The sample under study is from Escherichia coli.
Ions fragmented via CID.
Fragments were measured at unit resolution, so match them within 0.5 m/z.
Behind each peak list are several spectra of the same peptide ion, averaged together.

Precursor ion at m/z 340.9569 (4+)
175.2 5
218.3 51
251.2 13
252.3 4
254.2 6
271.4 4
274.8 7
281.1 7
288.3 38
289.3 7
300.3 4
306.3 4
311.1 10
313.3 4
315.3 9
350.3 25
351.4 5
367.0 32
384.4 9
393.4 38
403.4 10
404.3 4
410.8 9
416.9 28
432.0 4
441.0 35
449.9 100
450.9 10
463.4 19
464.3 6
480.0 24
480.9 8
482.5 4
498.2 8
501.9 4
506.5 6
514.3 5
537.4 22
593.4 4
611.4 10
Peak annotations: [(175.2, "y(1)"), (251.2, "b(2)"), (288.3, "y(2)"), (315.3, "y(5)++"), (350.3, "b(3)"), (351.4, "b(3) 13C"), (367.0, "b(6)++"), (384.4, "y(6)-H2O++"), (393.4, "y(6)++"), (403.4, "y(3)"), (416.9, "y(10)+++"), (441.0, "y(7)-H2O++"), (449.9, "y(7)++"), (463.4, "b(4)"), (464.3, "b(4) 13C"), (480.0, "b(8)++"), (506.5, "y(8)++"), (514.3, "y(4)-H2O"), (537.4, "b(9)++"), (611.4, "y(5)-H2O")]
Match: LHVLLRPEDLR 99%
Modified residues: none
Formula: C61H105N19O16
Calculated monoisotopic mass: 1359.7987 Da
Explained intensity: 73%
Cleavages seen: 9 of 10
Residues whose order the peaks leave open: P7-E8